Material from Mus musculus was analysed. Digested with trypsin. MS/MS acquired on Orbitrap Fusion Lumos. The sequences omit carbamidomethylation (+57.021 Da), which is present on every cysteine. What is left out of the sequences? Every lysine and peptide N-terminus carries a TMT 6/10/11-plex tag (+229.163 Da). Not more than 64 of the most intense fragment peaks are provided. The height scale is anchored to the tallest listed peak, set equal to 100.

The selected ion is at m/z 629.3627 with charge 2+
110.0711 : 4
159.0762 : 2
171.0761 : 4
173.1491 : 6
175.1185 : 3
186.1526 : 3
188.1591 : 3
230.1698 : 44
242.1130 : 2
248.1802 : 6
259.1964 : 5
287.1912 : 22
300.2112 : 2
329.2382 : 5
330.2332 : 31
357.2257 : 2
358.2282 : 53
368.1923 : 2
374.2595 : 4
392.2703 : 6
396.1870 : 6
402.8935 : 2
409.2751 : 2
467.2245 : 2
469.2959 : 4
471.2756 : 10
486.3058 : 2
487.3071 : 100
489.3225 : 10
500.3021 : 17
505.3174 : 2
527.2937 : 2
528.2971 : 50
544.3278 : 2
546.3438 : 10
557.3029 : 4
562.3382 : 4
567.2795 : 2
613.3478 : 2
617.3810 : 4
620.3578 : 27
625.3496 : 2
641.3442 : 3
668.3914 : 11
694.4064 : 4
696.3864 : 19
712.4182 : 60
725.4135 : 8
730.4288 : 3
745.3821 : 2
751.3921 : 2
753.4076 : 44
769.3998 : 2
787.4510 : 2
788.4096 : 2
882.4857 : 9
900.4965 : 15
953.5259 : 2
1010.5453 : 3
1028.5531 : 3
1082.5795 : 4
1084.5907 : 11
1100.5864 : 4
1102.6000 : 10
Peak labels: 489.3225 [y2], 546.3438 [y3], 617.3810 [y4], 730.4288 [y5], 787.4510 [y6], 900.4965 [y7], 287.1912 [b1], 358.2282 [b2], 471.2756 [b3], 528.2971 [b4], 641.3442 [b5], 769.3998 [b7], 751.3921 [b7-H2O], 259.1964 [a1], 330.2332 [a2], 500.3021 [a4], 613.3478 [a5], 620.3578 [prec-H2O 2+], 242.1130 [int. AP(ox)G], 230.1698 [cleaved tag]
Peptide call: GAP(ox)GP(ox)AGP(ox)K
Reliability: 0.75